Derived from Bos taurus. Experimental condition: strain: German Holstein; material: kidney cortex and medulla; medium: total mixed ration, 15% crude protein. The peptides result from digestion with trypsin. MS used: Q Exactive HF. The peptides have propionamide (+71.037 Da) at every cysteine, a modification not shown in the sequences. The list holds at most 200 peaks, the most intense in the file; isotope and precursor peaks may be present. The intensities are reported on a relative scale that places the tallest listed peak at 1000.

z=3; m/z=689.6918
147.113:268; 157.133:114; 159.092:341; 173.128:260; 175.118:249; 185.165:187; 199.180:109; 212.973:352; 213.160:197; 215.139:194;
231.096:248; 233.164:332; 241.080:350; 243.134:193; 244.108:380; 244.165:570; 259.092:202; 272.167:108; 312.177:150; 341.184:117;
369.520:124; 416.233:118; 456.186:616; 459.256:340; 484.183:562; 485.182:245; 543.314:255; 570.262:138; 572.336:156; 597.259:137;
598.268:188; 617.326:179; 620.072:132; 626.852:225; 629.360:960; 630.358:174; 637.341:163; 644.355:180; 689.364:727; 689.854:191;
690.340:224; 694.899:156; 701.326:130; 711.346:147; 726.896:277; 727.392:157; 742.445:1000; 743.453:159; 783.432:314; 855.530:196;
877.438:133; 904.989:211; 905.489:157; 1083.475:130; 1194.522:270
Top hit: EEGWLAEHM[Oxidation]LILGITNPK
Reliability: 99%
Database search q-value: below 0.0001
Protein's organism: Bos taurus
Measured neutral mass: 2066.054 Da
Fragment assignments:
147.113  y1+
244.165  y2+
459.256  y4+
572.336  y5+
629.360  y6+
742.445  y7+
855.530  y8+
626.852  y11++
726.896  y13++
783.432  y14++
904.989  y16++
259.092  b2+
341.184  y3-NH3+
694.899  y13-CH4SO++
241.080  b2-H2O+
484.183  b4-H2O+
597.259  b5-H2O+
1194.522  b10-H2O+
231.096  a2+
215.139  int. IT
244.108  int. GW
485.182  int. AEHM[Oxidation]
159.092  Imm-W
630.358  y6+ 13C
727.392  y13++ 13C
743.453  y7+ 13C
905.489  y16++ 13C